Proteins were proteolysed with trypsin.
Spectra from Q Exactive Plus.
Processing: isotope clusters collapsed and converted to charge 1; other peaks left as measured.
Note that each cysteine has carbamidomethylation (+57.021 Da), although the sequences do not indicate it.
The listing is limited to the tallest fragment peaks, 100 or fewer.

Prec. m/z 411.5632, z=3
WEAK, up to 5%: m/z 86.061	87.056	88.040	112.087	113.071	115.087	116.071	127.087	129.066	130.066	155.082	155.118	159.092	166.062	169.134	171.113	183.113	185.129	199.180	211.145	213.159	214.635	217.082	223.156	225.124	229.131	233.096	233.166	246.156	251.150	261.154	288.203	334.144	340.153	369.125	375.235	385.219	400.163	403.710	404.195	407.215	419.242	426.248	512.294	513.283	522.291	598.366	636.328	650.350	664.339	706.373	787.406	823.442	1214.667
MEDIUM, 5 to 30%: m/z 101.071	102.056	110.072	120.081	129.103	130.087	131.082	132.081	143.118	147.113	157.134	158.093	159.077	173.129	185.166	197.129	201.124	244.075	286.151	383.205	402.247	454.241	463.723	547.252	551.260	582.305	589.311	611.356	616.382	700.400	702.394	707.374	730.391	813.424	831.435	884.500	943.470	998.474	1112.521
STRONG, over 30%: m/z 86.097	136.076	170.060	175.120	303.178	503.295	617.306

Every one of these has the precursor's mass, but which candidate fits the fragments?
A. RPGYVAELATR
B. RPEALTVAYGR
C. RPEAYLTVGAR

The answer is C. Matching b and y ions: 1 for A, 3 for B and 11 for C.

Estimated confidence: almost certain, 99%
Ion assignments:
  175.120 y1
  246.156 y2
  303.178 y3
  402.247 y4
  503.295 y5
  616.382 y6
  383.205 b3
  454.241 b4
  617.306 b5
  730.391 b6
  831.435 b7
  158.093 y1-NH3
  229.131 y2-NH3
  286.151 y3-NH3
  385.219 y4-NH3
  598.366 y6-H2O
  813.424 b7-H2O
  407.215 b7-H2O^2+
  426.248 a4
  589.311 a5
  702.394 a6
  101.071 int. GA-CO
  129.066 int. GA
  173.129 int. TV-CO
  183.113 int. TV-H2O
  201.124 int. TV
  86.097 imm(L/I)
  102.056 imm(E)
  112.087 imm(R-NH3)
  136.076 imm(Y)